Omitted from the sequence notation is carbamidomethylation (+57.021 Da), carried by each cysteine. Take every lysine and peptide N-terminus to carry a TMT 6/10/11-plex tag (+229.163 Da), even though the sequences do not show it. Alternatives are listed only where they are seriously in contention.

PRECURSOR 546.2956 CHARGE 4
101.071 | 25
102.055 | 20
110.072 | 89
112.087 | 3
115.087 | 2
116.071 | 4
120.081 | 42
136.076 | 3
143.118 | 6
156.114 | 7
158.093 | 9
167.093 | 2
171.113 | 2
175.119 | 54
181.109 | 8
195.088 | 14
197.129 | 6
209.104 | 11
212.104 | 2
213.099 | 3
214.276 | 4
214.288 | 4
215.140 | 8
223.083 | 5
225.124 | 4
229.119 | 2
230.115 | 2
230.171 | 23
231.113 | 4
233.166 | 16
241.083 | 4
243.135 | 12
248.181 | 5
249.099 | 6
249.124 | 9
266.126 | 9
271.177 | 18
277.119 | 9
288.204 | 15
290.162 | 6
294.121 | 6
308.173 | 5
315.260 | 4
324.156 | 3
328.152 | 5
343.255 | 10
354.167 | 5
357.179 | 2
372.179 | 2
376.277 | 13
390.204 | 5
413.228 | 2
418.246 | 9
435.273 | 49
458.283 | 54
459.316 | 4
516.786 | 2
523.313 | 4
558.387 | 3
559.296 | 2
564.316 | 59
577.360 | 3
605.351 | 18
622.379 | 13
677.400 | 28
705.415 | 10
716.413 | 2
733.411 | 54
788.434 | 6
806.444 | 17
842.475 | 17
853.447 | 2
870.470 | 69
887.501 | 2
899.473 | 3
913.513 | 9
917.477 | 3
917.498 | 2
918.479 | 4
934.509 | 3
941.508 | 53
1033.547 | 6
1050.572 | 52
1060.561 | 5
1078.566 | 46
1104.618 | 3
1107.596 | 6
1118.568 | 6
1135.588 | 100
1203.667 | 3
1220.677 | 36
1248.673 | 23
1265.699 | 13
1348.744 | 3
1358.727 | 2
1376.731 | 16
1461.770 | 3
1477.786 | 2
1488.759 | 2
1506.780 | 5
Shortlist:
1) IDFQHAHGLQELEFIR	99%
Calculated mass: 2181.1534 Da; Precursor error: -0.0 ppm; Intensity explained: 86%; Backbone bonds with an ion: 15 of 15; Protein's organism: Homo sapiens
Annotation: 101.071: immonium Q, 102.055: immonium E, 110.072: immonium H, 112.087: immonium R-NH3, 120.081: immonium F, 143.118: internal-GL-CO, 158.093: y1-NH3, 167.093: internal-HG-CO, 171.113: internal-GL, 175.119: y1, 181.109: internal-HA-CO, 195.088: internal-HG, 209.104: internal-HA, 215.140: internal-EL-CO, 225.124: internal-EL-H2O, 230.171: cleaved tag, 243.135: internal-EL, 249.124: internal-EF-CO, 266.126: internal-QH, 271.177: y2-NH3, 277.119: internal-EF, 288.204: y2, 308.173: internal-HGL, 315.260: a1, 343.255: b1, 354.167: internal-ELE-H2O, 372.179: internal-ELE, 390.204: internal-LEF, 418.246: y3-NH3, 435.273: y3, 458.283: b2, 559.296: b8-H2O(2+), 564.316: y4, 577.360: a3, 605.351: b3, 677.400: y5, 705.415: a4, 733.411: b4, 788.434: y6-H2O, 806.444: y6, 842.475: a5, 853.447: b5-NH3, 870.470: b5, 913.513: a6, 917.477: y7-NH3, 934.509: y7, 941.508: b6, 1050.572: a7, 1060.561: b7-H2O, 1078.566: b7, 1104.618: y9, 1107.596: a8, 1118.568: b8-NH3, 1135.588: b8, 1220.677: a9, 1248.673: b9, 1348.744: a10, 1358.727: b10-H2O, 1376.731: b10, 1488.759: b11-NH3

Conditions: Taxonomy: Homo sapiens. Recorded for this sample: strain: iPSC line with NKX2-1 GFP and SFTPC tdTomato reporters; material: iPSC-derived alveolar epithelial type 2 cells; genotype: doxycycline-inducible KRAS G12D in AAVS1; extract: whole proteome; tmt mix: doxycycline vs vehicle. The sample was digested using trypsin. Acquisition instrument: Q Exactive HF-X. Note that fragments of known charge are reported as if singly charged.